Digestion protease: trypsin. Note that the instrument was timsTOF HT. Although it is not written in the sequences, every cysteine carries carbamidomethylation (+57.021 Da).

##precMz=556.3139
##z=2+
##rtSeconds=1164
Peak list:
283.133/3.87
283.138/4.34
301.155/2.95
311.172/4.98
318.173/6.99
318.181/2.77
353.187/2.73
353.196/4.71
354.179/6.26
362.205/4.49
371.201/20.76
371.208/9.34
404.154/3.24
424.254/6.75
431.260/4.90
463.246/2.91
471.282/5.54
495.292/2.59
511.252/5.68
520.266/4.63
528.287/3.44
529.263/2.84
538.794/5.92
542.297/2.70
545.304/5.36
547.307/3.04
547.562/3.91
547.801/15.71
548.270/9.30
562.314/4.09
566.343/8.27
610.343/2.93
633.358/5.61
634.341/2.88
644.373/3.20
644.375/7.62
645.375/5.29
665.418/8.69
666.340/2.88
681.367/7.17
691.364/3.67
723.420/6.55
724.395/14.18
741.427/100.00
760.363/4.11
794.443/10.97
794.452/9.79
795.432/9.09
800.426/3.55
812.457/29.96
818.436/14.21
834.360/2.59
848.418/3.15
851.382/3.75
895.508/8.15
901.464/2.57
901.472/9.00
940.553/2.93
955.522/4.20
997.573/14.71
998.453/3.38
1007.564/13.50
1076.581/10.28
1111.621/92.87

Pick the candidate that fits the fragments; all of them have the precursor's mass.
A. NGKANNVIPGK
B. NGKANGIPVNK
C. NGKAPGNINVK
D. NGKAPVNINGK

D, i.e. NGKAPVNINGK.

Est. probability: 0.99
Assignments: 741.43 is y7; 1111.62 is precursor; 812.46 is y8; 371.20 is b4; 547.80 is precursor-NH3 2+; 997.57 is y10; 724.40 is y7-NH3; 794.45 is b8; 795.43 is y8-NH3; 681.37 is b7; 424.25 is int PVNI; 354.18 is b4-NH3; 545.30 is y5; 311.17 is int PVN; 431.26 is y4; 353.20 is b4-H2O; 283.14 is b3-NH3; 644.37 is y6; 547.31 is precursor-H2O 2+; 301.16 is y3-NH3; 940.55 is y9; 318.18 is y3